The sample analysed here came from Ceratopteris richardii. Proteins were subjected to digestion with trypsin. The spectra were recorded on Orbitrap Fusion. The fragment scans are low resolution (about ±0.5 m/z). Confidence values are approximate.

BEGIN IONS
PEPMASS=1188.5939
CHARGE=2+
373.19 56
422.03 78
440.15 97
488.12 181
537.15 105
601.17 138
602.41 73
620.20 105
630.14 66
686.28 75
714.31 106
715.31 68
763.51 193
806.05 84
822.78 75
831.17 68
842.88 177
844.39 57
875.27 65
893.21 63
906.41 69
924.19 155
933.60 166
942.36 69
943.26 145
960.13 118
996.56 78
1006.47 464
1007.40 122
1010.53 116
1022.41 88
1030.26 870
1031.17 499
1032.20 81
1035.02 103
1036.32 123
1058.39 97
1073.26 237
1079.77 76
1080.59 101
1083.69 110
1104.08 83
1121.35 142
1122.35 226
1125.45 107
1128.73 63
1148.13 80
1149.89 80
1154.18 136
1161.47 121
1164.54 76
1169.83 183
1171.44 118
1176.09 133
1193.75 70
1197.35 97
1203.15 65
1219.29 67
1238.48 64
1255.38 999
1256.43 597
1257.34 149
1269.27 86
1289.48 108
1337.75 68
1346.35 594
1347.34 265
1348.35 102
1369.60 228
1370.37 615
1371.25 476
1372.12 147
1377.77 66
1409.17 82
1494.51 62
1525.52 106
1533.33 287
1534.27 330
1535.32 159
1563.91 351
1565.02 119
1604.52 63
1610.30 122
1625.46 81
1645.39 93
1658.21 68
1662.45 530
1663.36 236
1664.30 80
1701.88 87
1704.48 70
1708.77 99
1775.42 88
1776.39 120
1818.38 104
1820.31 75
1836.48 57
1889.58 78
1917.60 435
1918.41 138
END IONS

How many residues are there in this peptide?
The peptide has 21 residues.

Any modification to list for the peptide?
Yes. On the peptide: oxidation on M1.

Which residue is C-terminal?
Lysine, K.

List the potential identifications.
- M(+15.99)VQLLIEYDPQPPYDVGAPSK (prob. 0.99)

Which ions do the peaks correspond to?
488.12 b4
601.17 b5
714.31 b6
822.78 y15-H2O++
1006.47 b8
1007.40 b8 13C
1030.26 y10
1031.17 y10 13C
1121.35 b9
1238.48 y12-NH3
1255.38 y12
1256.43 y12 13C
1346.35 b11
1347.34 b11 13C
1370.37 y13
1371.25 y13 13C
1533.33 y14
1645.39 y15-NH3
1662.45 y15
1663.36 y15 13C
1775.42 y16
1776.39 y16 13C
1917.60 b16
1918.41 b16 13C

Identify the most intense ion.
The peak at m/z 1255.38 is assigned to y12, which represents the last 12 residues (PQPPYDVGAPSK), charge 1+.

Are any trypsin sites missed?
None were missed.

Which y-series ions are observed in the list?
y10, y12, y13, y14, y15 and y16.

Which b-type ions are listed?
b4, b5, b6, b8, b9, b11 and b16.